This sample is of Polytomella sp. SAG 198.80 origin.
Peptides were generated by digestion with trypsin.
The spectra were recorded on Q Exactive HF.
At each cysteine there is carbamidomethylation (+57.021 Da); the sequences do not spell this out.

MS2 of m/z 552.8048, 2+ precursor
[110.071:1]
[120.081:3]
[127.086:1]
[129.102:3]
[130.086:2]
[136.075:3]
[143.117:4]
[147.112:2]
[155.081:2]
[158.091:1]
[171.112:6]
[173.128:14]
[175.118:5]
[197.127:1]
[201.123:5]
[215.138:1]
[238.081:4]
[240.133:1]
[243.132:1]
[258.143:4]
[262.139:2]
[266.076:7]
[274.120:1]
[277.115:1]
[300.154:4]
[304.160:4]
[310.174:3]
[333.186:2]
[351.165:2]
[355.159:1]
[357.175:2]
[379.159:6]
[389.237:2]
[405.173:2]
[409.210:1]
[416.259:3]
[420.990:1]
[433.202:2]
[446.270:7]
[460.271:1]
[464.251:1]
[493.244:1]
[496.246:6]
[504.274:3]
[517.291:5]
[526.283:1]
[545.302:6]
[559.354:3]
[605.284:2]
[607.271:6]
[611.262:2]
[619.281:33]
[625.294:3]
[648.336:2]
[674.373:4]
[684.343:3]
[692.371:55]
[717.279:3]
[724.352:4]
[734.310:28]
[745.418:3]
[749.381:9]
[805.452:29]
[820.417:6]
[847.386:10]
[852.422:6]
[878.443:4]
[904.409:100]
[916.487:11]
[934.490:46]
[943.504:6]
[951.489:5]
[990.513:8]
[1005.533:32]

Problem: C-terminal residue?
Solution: Arginine, R.

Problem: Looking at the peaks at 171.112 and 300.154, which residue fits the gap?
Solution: That is a gap of 129.042, so it matches glutamate (E) (residue mass 129.043).

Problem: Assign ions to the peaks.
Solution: 175.12 y1, 416.26 y3, 545.30 y4, 692.37 y5, 805.45 y6, 934.49 y7, 1005.53 y8, 171.11 b2, 300.15 b3, 158.09 y1-NH3, 916.49 y7-H2O, 143.12 a2, 405.17 int(FEQ), 120.08 imm(F)

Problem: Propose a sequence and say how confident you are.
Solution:
- VAEIFEQIR 0.99

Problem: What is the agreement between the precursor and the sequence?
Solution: The theoretical m/z is 552.8060, which gives an error of -2.2 ppm.

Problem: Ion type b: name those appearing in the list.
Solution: b2 and b3.

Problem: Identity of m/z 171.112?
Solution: At m/z 171.112: b2, corresponding to the first 2 residues (VA), charge 1+.

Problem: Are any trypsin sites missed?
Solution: No.